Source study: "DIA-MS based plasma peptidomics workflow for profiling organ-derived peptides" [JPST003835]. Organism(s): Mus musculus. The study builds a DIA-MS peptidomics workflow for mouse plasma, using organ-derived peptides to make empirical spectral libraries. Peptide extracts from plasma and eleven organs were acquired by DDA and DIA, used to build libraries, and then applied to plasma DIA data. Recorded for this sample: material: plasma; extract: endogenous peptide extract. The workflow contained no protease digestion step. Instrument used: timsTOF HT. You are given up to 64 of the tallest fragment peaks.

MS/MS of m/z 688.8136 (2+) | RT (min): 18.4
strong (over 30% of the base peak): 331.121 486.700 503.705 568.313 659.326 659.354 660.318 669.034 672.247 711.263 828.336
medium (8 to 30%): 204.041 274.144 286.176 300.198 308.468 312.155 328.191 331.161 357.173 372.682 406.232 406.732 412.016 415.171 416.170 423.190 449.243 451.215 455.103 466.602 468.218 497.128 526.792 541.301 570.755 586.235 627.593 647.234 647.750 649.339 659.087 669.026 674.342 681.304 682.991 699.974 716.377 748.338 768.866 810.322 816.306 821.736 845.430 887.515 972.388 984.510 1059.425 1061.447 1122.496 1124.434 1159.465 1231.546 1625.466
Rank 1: SGADPEDGVGSSVVT
Match probability: 0.90
Modified residues: none
Formula: C55H89N15O26
Theoretical neutral mass: 1375.6103 Da
Error: +1.7 ppm
Explained intensity: 16%
Protein's organism: Mus musculus
Order not fixed by the main ion series: S1-D4, P5-D7, G8-V9, G10-S11, V13-T15
Matched peaks:
b4: 331.121
b7: 672.247
b9: 828.336
b11: 972.388
b12: 1059.425
b8-H2O: 711.263
b9-H2O: 810.322